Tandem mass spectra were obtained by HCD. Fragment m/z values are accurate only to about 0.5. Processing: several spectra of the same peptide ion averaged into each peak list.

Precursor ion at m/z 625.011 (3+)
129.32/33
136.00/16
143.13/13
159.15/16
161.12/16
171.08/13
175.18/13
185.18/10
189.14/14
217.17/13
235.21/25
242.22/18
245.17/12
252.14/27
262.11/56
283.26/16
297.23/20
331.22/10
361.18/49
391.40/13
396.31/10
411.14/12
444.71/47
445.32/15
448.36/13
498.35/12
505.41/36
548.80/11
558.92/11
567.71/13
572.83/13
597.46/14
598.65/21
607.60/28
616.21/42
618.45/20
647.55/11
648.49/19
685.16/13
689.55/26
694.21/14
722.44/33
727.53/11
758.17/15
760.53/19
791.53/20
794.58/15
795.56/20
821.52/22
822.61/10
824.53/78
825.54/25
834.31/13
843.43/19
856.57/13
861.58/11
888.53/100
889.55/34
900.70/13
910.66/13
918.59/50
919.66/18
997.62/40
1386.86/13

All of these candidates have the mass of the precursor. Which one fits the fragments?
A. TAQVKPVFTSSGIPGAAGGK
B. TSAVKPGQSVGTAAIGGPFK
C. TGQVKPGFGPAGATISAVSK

Option B.

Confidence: 99%
Peak identities: y1-H2O = 129.32, a2 = 161.12, b2 = 189.14, b3-H2O = 242.22, y3 = 391.40, y4 = 448.36, y5 = 505.41, y6 = 618.45, b15++ or y15-H2O++ = 685.16, y7 = 689.55, y15++ = 694.21, y16++ = 758.17, y8 = 760.53, b9 = 856.57, y9 = 861.58, y10 = 918.59, y10 iso1 = 919.66, y15 = 1386.86